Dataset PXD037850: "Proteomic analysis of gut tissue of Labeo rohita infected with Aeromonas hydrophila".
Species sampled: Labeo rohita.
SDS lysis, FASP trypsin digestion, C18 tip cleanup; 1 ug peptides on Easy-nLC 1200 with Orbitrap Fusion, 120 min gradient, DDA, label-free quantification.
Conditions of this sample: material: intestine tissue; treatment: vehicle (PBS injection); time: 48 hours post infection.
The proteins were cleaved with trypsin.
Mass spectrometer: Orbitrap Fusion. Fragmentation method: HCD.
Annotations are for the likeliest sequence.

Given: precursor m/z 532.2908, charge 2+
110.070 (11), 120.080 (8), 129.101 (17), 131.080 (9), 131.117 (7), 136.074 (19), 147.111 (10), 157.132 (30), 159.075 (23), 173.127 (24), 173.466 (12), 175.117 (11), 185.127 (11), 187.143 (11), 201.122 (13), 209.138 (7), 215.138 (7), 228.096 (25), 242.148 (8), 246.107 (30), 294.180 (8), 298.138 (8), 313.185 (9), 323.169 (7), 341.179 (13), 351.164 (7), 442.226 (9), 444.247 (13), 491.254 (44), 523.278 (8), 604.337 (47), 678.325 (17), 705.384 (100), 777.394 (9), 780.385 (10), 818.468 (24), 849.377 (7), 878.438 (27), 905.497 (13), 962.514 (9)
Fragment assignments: y1+ (175.117), y4+ (491.254), y5+ (604.337), y6+ (705.384), y7+ (818.468), y8+ (905.497), y9+ (962.514), b2+ (159.075), b3+ (246.107), y8-H2O++ (444.247), b3-H2O+ (228.096), b4-H2O+ (341.179), b5-H2O+ (442.226), a2+ (131.080), prec-H2O++ (523.278), internal-SL-CO (173.127), internal-LT-CO (187.143), internal-SL (201.122), internal-LT (215.138)
Assignment: TGSLTITNTR
Chance of being right: 99%
Elemental formula: C43H78N14O17
Calculated mass: 1062.5669 Da
Matched intensity: 64%
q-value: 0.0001
Neutral mass: 1062.567 Da
Order not shown by the fragments: T7-T9